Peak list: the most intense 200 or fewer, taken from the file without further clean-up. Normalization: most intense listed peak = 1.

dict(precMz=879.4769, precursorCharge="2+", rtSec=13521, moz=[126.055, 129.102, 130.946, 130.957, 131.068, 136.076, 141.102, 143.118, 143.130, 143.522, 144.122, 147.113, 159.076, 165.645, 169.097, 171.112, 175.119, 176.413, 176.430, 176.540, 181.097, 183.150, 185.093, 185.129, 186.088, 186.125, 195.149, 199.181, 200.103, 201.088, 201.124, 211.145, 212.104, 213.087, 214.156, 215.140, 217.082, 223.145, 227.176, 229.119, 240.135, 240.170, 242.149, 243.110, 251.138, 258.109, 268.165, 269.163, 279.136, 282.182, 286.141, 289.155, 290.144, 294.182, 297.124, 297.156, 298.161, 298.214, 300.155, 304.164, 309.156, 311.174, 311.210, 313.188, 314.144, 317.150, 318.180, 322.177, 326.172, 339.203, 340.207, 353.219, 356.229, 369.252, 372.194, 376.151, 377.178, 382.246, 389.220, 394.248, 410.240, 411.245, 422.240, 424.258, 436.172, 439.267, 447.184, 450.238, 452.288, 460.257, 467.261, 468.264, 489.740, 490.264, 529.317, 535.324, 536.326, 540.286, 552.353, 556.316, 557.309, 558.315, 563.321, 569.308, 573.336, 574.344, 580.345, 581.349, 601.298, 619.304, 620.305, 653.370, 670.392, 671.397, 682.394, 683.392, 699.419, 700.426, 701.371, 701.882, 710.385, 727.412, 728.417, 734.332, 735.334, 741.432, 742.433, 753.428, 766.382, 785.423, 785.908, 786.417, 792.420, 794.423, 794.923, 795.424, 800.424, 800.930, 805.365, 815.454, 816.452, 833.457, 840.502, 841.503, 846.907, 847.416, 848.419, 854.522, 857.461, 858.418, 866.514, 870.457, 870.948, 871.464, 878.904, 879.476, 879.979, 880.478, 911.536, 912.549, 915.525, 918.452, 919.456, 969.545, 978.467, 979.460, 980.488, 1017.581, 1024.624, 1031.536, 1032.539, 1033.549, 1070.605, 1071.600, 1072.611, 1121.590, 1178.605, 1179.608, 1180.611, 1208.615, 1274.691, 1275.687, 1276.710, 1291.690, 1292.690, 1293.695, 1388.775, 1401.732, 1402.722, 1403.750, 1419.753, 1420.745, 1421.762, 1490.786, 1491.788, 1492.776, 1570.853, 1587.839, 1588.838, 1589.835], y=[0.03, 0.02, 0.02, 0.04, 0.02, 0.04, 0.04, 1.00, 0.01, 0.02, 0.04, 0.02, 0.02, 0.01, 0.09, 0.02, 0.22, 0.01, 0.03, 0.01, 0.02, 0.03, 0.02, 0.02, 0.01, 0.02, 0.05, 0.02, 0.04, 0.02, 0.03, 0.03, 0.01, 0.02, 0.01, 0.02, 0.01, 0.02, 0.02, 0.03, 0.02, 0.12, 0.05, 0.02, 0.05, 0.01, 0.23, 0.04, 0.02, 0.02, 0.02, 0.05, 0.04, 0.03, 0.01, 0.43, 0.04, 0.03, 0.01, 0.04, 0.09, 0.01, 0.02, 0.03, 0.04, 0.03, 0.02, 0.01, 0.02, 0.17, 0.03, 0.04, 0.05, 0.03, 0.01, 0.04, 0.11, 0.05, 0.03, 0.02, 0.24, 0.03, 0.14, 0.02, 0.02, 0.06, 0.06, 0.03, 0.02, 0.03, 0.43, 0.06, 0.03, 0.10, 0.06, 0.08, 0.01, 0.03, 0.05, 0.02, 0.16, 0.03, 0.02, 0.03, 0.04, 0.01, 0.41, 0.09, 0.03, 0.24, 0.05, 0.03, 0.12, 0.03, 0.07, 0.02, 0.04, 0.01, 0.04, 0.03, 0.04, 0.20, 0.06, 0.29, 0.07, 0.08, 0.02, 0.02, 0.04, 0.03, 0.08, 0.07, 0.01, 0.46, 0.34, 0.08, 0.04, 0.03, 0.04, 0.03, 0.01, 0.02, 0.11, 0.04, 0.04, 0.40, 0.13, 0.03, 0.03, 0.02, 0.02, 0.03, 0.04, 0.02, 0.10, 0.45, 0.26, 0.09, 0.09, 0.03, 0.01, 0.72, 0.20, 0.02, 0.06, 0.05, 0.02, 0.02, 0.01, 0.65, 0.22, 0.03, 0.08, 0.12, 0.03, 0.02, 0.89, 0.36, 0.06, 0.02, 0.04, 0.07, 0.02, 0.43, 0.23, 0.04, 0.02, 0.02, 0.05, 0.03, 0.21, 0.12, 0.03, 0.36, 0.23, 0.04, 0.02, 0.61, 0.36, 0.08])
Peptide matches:
1) (cam)-IPAQLFLALDELSDR - 85%
Mods: carbamidomethylation on the N-terminus | Calculated monoisotopic mass: 1756.9359 Da | Precursor error: +1.9 ppm | Matched intensity: 80% | Cleavages seen: 14 of 14 | Measured neutral mass: 1756.939 Da
Peak annotations:
m/z 141.102: internal PA-CO
m/z 143.118: a1
m/z 144.122: a1 13C
m/z 169.097: internal PA
m/z 171.112: b1
m/z 175.119: y1
m/z 185.129: internal LA
m/z 200.103: internal AQ
m/z 201.124: internal LS
m/z 214.156: internal QL-CO
m/z 229.119: internal LD
m/z 240.170: a2
m/z 242.149: internal QL
m/z 268.165: b2
m/z 290.144: y2
m/z 297.156: internal PAQ
m/z 298.161: internal PAQ 13C
m/z 298.214: internal LAL
m/z 300.155: internal ALD
m/z 311.210: a3
m/z 313.188: internal AQL
m/z 339.203: b3
m/z 340.207: b3 13C
m/z 377.178: y3
m/z 389.220: internal QLF
m/z 410.240: internal PAQL
m/z 411.245: internal PAQL 13C
m/z 439.267: a4
m/z 450.238: b4-NH3
m/z 460.257: internal AQLF
m/z 467.261: b4
m/z 468.264: b4 13C
m/z 490.264: y4
m/z 552.353: a5
m/z 557.309: internal PAQLF
m/z 558.315: internal PAQLF 13C
m/z 563.321: b5-NH3
m/z 580.345: b5
m/z 581.349: b5 13C
m/z 601.298: y5-H2O
m/z 619.304: y5
m/z 620.305: y5 13C
m/z 670.392: internal PAQLFL
m/z 671.397: internal PAQLFL 13C
m/z 699.419: a6
m/z 700.426: a6 13C
m/z 701.371: y12-H2O^2
m/z 710.385: y12^2
m/z 727.412: b6
m/z 728.417: b6 13C
m/z 734.332: y6
m/z 735.334: y6 13C
m/z 785.423: y14-H2O^2
m/z 785.908: y14-NH3^2
m/z 794.423: y14^2
m/z 794.923: y14^2 13C
m/z 795.424: y14^2 13C2
m/z 840.502: b7
m/z 841.503: b7 13C
m/z 847.416: y7
m/z 848.419: y7 13C
m/z 879.476: p^2
m/z 879.979: p^2 13C
m/z 880.478: p^2 13C2
m/z 911.536: b8
m/z 918.452: y8
m/z 919.456: y8 13C
m/z 1024.624: b9
m/z 1031.536: y9
m/z 1032.539: y9 13C
m/z 1033.549: y9 13C2
m/z 1178.605: y10
m/z 1179.608: y10 13C
m/z 1180.611: y10 13C2
m/z 1291.690: y11
m/z 1292.690: y11 13C
m/z 1293.695: y11 13C2
m/z 1401.732: y12-H2O
m/z 1402.722: y12-NH3
m/z 1419.753: y12
m/z 1420.745: y12 13C
m/z 1490.786: y13
m/z 1491.788: y13 13C
m/z 1587.839: y14
m/z 1588.838: y14 13C
m/z 1589.835: y14 13C2

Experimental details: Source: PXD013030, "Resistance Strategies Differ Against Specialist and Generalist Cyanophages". Sample conditions: organism: Synechococcus; treatment: cyanophage infection. Digestion protease: trypsin. Tandem mass spectra were obtained on Q Exactive by means of HCD fragmentation.